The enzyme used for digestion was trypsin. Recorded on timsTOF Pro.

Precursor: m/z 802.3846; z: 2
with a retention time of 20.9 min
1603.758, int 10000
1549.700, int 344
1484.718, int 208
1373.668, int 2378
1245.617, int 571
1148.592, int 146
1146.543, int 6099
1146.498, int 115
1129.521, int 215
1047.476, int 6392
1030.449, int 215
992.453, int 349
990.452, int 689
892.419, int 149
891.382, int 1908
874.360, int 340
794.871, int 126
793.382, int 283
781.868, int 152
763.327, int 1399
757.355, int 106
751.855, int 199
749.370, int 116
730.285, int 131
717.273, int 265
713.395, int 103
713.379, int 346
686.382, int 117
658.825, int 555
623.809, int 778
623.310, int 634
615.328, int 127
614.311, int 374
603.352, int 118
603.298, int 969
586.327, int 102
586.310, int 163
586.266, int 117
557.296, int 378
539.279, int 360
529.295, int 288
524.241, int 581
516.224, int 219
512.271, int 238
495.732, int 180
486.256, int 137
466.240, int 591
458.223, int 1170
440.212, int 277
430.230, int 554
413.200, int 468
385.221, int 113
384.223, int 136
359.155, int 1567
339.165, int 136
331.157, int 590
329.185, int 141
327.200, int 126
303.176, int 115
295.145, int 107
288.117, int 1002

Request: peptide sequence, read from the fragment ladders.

The precursor has m/z 802.3846 and charge 2+, which gives a neutral mass of 1602.755 Da.

With water plus a proton (19.018) as the starting point, the y ladder from the C-terminus reads:
y2 303.176: +284.158 = a gap (could be Q + R, in either order)
y3 466.240: +163.064 = Y
y4 603.298: +137.058 = H
y5 763.327: +160.029 = C(+57.02)
y6 891.382: +128.055 = Q
y7 990.452: +99.070 = V
y8 1047.476: +57.024 = G
y9 1146.543: +99.067 = V
y10 1245.617: +99.074 = V
y 1373.668: +128.051 = a gap (could be Q, or A + G, in either order)
Beyond the last y ion, up to the whole peptide (MH+): 230.09 = a gap (could be E + T, or M + V, in either order)

The b series goes from the N-terminus, and its starting value is a proton (1.007):
b 288.117: +287.110 = a gap (could be T + W, in either order)
b 359.155: +71.038 = A
b 458.223: +99.068 = V
b 557.296: +99.073 = V
b 614.311: +57.015 = G
b 713.379: +99.068 = V

Given the precursor mass, the b ion at 288.117 and the y ion at 1373.668 break bonds that are 57.02 apart: G

The steps fix <230.09>GAVVGVQC(cam)HY<284.158>, where a mass stands for residues that they leave open.

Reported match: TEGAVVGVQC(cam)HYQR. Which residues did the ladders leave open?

TE weighs 230.090, for the gap of 230.09.
QR weighs 284.160, for the gap of 284.158.
The whole peptide comes to 1602.757 Da, against 1602.755 measured.

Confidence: 99%
Peak annotations: b3 (288.117), y2 (303.176), int. GAVV (327.200), a4 (331.157), b4 (359.155), int. VGVQ (384.223), a5 (430.230), b5-H2O (440.212), b5 (458.223), y3 (466.240), y7++ (495.732), y8++ (524.241), a6 (529.295), b6-H2O (539.279), b6 (557.296), y4-NH3 (586.266), y4 (603.298), b7 (614.311), y10++ (623.310), y10++ iso1 (623.809), y11++ (658.825), b8 (713.379), y13++ (751.855), y5 (763.327), parent-H2O++ (793.382), y6-NH3 (874.360), y6 (891.382), y7 (990.452), y8-NH3 (1030.449), y8 (1047.476), y9-NH3 (1129.521), y9 (1146.543), y10 (1245.617), y12 (1373.668), parent (1603.758)